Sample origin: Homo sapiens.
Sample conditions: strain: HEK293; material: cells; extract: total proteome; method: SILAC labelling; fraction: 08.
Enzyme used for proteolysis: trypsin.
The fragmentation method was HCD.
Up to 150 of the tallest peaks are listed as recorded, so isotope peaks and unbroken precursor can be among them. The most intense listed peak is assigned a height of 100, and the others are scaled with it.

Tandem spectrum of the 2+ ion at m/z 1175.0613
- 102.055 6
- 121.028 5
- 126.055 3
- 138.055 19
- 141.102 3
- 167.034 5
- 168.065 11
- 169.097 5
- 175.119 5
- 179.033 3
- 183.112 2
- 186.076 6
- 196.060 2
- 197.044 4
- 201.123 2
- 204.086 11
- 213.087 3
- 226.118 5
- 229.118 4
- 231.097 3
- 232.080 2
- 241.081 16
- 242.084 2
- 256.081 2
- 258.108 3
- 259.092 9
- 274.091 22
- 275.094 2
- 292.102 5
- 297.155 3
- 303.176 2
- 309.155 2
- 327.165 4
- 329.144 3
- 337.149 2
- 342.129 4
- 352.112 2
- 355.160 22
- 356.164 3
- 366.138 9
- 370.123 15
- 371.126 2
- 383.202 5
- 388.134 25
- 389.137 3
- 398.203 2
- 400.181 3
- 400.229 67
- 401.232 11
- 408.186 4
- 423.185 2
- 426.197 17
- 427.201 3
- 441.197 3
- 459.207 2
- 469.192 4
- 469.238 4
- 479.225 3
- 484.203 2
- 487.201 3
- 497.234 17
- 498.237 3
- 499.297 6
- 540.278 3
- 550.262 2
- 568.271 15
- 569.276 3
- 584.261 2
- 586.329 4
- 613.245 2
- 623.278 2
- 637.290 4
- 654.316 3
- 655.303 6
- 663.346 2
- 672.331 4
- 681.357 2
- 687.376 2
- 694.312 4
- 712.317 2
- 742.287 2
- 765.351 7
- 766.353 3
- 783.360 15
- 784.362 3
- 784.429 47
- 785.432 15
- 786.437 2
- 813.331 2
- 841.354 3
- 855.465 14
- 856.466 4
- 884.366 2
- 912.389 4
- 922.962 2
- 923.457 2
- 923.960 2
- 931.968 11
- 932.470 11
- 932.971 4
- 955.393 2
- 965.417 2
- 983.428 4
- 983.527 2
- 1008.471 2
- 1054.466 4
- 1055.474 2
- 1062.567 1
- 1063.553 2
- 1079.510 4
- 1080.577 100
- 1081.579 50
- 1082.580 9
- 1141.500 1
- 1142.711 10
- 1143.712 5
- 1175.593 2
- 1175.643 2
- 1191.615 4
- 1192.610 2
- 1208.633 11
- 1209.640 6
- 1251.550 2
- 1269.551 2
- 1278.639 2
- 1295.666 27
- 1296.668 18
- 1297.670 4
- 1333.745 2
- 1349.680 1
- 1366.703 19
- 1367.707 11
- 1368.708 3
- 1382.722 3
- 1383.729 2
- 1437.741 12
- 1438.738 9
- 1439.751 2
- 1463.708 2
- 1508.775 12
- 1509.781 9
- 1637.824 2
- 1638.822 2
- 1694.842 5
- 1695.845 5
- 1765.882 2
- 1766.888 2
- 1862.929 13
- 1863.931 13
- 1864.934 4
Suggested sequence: (ac)-EEEGPAGEAAASQPQAPTSVPGAR (90%)
Chemical formula: C97H153N29O39
Calculated monoisotopic mass: 2348.0880 Da
Mass error: +8.5 ppm
Backbone bonds with an ion: 19 of 23
From protein: DNA polymerase epsilon subunit 4 (POLE4, Q9NR33)
Position in protein: 14-37
Protein's organism: Homo sapiens
Order not fixed by the main ion series: E1-G4, G22-A23
Fragment annotation: 102.055 -> immonium E; 141.102 -> internal-PA-CO; 169.097 -> internal-PA; 175.119 -> y1; 226.118 -> internal-QP; 231.097 -> internal-EE-CO; 241.081 -> internal-EE-H2O; 242.084 -> internal-EE-H2O isotope; 258.108 -> internal-AGE; 259.092 -> internal-EE; 297.155 -> internal-PQA; 303.176 -> y3; 329.144 -> internal-AGEA; 355.160 -> internal-EGPA; 356.164 -> internal-EGPA isotope; 383.202 -> y4-NH3; 398.203 -> internal-QAPT; 400.229 -> y4; 401.232 -> y4 isotope; 426.197 -> internal-PAGEA; 427.201 -> internal-PAGEA isotope; 497.234 -> internal-PAGEAA; 498.237 -> internal-PAGEAA isotope; 499.297 -> y5; 586.329 -> y6; 687.376 -> y7; 784.429 -> y8; 785.432 -> y8 isotope; 786.437 -> y8 2nd isotope; 855.465 -> y9; 856.466 -> y9 isotope; 922.962 -> y20-H2O(2+); 923.457 -> y20-NH3(2+); 923.960 -> y20-NH3(2+) isotope; 931.968 -> y20(2+); 932.470 -> y20(2+) isotope; 932.971 -> y20(2+) 2nd isotope; 983.527 -> y10; 1062.567 -> y11-H2O; 1063.553 -> y11-NH3; 1080.577 -> y11; 1081.579 -> y11 isotope; 1082.580 -> y11 2nd isotope; 1191.615 -> y12-NH3; 1192.610 -> y12-NH3 isotope; 1208.633 -> y12; 1209.640 -> y12 isotope; 1278.639 -> y13-NH3; 1295.666 -> y13; 1296.668 -> y13 isotope; 1297.670 -> y13 2nd isotope; 1349.680 -> y14-NH3; 1366.703 -> y14; 1367.707 -> y14 isotope; 1368.708 -> y14 2nd isotope; 1437.741 -> y15; 1438.738 -> y15 isotope; 1439.751 -> y15 2nd isotope; 1508.775 -> y16; 1509.781 -> y16 isotope; 1637.824 -> y17; 1638.822 -> y17 isotope; 1694.842 -> y18; 1695.845 -> y18 isotope; 1765.882 -> y19; 1766.888 -> y19 isotope; 1862.929 -> y20; 1863.931 -> y20 isotope; 1864.934 -> y20 2nd isotope